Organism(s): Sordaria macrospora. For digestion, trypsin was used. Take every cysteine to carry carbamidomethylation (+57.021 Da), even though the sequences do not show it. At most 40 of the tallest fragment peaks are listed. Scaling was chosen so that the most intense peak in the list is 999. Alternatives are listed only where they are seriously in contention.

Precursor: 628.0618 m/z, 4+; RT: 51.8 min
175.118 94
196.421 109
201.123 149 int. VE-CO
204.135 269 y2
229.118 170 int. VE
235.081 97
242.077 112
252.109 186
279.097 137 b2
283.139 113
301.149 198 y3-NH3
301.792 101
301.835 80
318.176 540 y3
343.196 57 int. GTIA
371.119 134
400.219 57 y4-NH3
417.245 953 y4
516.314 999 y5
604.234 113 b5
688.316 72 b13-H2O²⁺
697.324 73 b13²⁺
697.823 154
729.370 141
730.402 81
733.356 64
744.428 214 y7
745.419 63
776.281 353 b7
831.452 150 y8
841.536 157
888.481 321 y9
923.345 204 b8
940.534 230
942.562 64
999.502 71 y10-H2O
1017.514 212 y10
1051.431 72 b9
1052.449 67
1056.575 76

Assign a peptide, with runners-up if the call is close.
YDSTHGN[Deamidated]FKGTIAVEGSDLVVNGK
Match confidence: highly likely, 95%

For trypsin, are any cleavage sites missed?
Cleavage was missed after K9, for a total of 1.

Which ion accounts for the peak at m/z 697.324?
The peak at m/z 697.324 comes from b13²⁺, that is, the first 13 residues (YDSTHGNFKGTIA), charge 2+.

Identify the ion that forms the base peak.
The peak at m/z 516.314 is the ion y5, which here means the last 5 residues (VVNGK), charge 1+.

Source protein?
Glyceraldehyde-3-phosphate dehydrogenase (GPD, Q8WZN0), residues 48 to 71.